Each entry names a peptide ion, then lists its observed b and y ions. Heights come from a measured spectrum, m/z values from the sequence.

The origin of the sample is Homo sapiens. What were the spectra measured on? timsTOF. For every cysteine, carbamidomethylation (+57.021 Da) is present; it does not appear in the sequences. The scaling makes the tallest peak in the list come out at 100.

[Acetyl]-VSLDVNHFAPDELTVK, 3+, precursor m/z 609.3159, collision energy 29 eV
404.203, int 100.0 "b7++" / 799.415, int 94.6 "y14++" / 742.873, int 82.2 "y13++" / 685.359, int 74.4 "y12++" / 246.181, int 58.2 "y2+" /
1019.541, int 47.3 "y9+" / 842.931, int 35.7 "y15++" / 1270.643, int 32.6 "y11+" / 1366.627, int 20.9 "b12+"

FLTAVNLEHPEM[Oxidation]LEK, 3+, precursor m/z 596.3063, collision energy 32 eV
536.275, int 100.0 "y4+" / 261.160, int 93.8 "b2+" / 756.382, int 85.2 "b13++" / 677.837, int 78.1 "y11++" / 628.303, int 75.0 "y10++" /
820.422, int 68.8 "y14++" / 762.370, int 67.2 "y6+" / 514.740, int 66.4 "y8++" / 899.429, int 60.2 "y7+" / 820.903, int 57.0 "b14++" /
1028.472, int 56.2 "y8+" / 433.245, int 54.7 "b4+" / 389.239, int 53.1 "y3+" / 713.356, int 52.3 "y12++" / 763.880, int 50.8 "y13++" /
1141.556, int 37.5 "y9+" / 1255.599, int 31.2 "y10+" / 362.207, int 27.3 "b3+"

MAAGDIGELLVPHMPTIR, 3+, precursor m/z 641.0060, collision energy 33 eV
377.705, int 100.0 "y6++" / 851.456, int 84.4 "y7+" / 681.882, int 65.0 "y12++" / 1362.756, int 56.8 "y12+" / 895.485, int 41.2 "y17++" /
1305.735, int 41.2 "y11+" / 653.371, int 40.3 "y11++" / 824.448, int 40.3 "y15++" / 738.424, int 38.3 "y13++" / 203.085, int 37.0 "b2+" /
859.967, int 31.7 "y16++" / 858.403, int 31.3 "b9+" / 1176.692, int 30.0 "y10+" / 950.524, int 29.2 "y8+" / 745.319, int 27.6 "b8+" /
446.170, int 26.3 "b5+" / 617.344, int 24.7 "y5+" / 754.403, int 24.7 "y6+" / 486.303, int 22.2 "y4+" / 1063.608, int 22.2 "y9+" /
718.357, int 18.9 "b14++" / 426.231, int 18.5 "y7++" / 559.254, int 13.6 "b6+"

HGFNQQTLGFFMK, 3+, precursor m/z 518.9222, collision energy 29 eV
742.396, int 100.0 "y6+" / 629.312, int 83.8 "y5+" / 843.443, int 60.4 "y7+" / 228.603, int 50.5 "b4++" / 456.199, int 47.6 "b4+" /
584.258, int 40.1 "b5+" / 292.632, int 39.2 "b5++" / 342.156, int 37.3 "b3+" / 712.316, int 35.1 "b6+" / 278.153, int 31.8 "y2+" /
425.222, int 31.3 "y3+" / 572.290, int 28.6 "y4+" / 813.364, int 14.6 "b7+" / 550.284, int 12.2 "y9++" / 407.186, int 12.1 "b7++" /
371.701, int 9.4 "y6++" / 983.469, int 9.1 "b9+" / 422.225, int 7.9 "y7++" / 1130.538, int 7.9 "b10+" / 971.502, int 6.8 "y8+" /
1277.606, int 5.3 "b11+" / 315.159, int 4.2 "y5++"

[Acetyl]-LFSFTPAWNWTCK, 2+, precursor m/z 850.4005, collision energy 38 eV
638.318, int 100.0 "b5+" / 303.170, int 74.2 "b2+" / 1062.483, int 71.6 "y8+" / 708.313, int 69.1 "y5+" / 1397.631, int 41.7 "y11+" /
390.202, int 37.1 "b3+" / 806.408, int 36.1 "b7+" / 594.270, int 35.1 "y4+" / 537.271, int 32.0 "b4+" / 1310.599, int 27.8 "y10+" /
1163.530, int 27.3 "y9+" / 735.371, int 23.7 "b6+" / 894.393, int 23.7 "y6+" / 408.191, int 22.2 "y3+" / 992.488, int 16.0 "b8+" /
965.430, int 15.0 "y7+"

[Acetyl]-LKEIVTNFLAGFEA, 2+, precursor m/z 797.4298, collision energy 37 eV
423.187, int 100.0 "y4+" / 526.324, int 95.4 "b4+" / 625.392, int 88.5 "b5+" / 726.440, int 83.3 "b6+" / 607.309, int 60.4 "y6+" /
1228.694, int 55.8 "b11+" / 1171.672, int 53.5 "b10+" / 366.166, int 51.7 "y3+" / 1100.635, int 50.6 "b9+" / 413.239, int 39.6 "b3+" /
754.377, int 39.6 "y7+" / 969.468, int 39.6 "y9+" / 987.551, int 39.6 "b8+" / 494.225, int 37.9 "y5+" / 840.483, int 37.4 "b7+" /
284.197, int 36.8 "b2+" / 868.420, int 28.7 "y8+" / 219.098, int 27.6 "y2+" / 1068.536, int 21.8 "y10+" / 1375.762, int 21.8 "b12+"

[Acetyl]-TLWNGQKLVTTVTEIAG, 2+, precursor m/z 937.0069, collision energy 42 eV
490.251, int 100.0 "y5+" / 690.367, int 94.4 "y7+" / 791.415, int 75.7 "y8+" / 1082.599, int 74.3 "b9+" / 1430.785, int 55.6 "y14+" /
389.203, int 50.7 "y4+" / 260.160, int 50.0 "y3+" / 870.447, int 49.3 "b7+" / 589.319, int 48.6 "y6+" / 614.293, int 41.0 "b5+" /
890.483, int 35.4 "y9+" / 983.531, int 34.0 "b8+" / 1484.811, int 34.0 "b13+" / 1383.763, int 33.3 "b12+" / 1284.695, int 29.9 "b11+" /
1259.721, int 25.0 "y12+" / 1183.647, int 24.3 "b10+" / 1613.853, int 22.9 "b14+"

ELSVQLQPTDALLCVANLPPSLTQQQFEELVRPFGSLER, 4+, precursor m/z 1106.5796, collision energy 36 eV
798.436, int 100.0 "b7+" / 1032.529, int 97.3 "y17++" / 1229.640, int 91.9 "y21++" / 789.917, int 76.5 "y13++" / 1182.600, int 61.8 "b11+" /
1343.203, int 41.6 "y23++" / 1408.768, int 36.2 "b13+" / 1286.182, int 33.6 "y22++" / 1378.722, int 32.9 "y24++" / 670.377, int 31.5 "b6+"

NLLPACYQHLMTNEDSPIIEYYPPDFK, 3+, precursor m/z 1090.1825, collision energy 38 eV
1464.665, int 100.0 "y24++" / 671.326, int 92.4 "b11++" / 341.218, int 83.2 "b3+" / 1097.520, int 74.0 "b9+" / 1086.514, int 71.8 "y18++" /
603.314, int 67.2 "y5+" / 691.356, int 63.4 "y11++" / 1521.207, int 61.8 "y25++" / 900.906, int 58.8 "b15++" / 1468.736, int 56.5 "y12+" /
929.440, int 55.0 "y7+" / 1333.617, int 54.2 "b22++" / 506.261, int 47.3 "y4+" / 1058.483, int 47.3 "y8+" / 1029.972, int 46.6 "y17++" /
1341.644, int 45.8 "b11+" / 766.377, int 44.3 "y6+" / 1106.032, int 43.5 "b19++" / 1381.704, int 42.7 "y11+" / 832.402, int 37.4 "b7+" /
913.928, int 35.1 "y15++" / 1252.085, int 35.1 "b21++" / 1049.490, int 32.1 "b18++" / 1171.567, int 29.0 "y9+"

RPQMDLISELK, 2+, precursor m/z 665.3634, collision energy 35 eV
854.455, int 100.0 "b7+" / 254.161, int 84.6 "b2+" / 260.197, int 81.3 "y2+" / 702.440, int 78.0 "y6+" / 628.287, int 76.4 "b5+" /
1183.614, int 64.2 "b10+" / 589.356, int 48.8 "y5+" / 741.371, int 48.8 "b6+" / 1070.530, int 45.5 "b9+" / 1173.618, int 45.5 "y10+" /
941.487, int 44.7 "b8+" / 476.271, int 31.7 "y4+"

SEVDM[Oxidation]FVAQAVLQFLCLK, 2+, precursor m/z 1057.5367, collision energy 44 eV
1020.591, int 100.0 "y8+" / 725.281, int 95.5 "b6+" / 921.523, int 71.2 "y7+" / 808.439, int 69.4 "y6+" / 420.228, int 54.9 "y3+" /
824.349, int 43.2 "b7+" / 1023.445, int 40.6 "b9+" / 680.380, int 35.1 "y5+" / 1219.687, int 35.1 "y10+" / 1290.724, int 30.6 "y11+"

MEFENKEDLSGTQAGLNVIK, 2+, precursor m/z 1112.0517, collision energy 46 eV
1023.409, int 100.0 "b8+" / 1000.579, int 57.0 "y10+" / 1200.695, int 49.0 "y12+" / 1087.611, int 48.0 "y11+" / 943.557, int 36.0 "y9+" /
643.414, int 34.0 "y6+"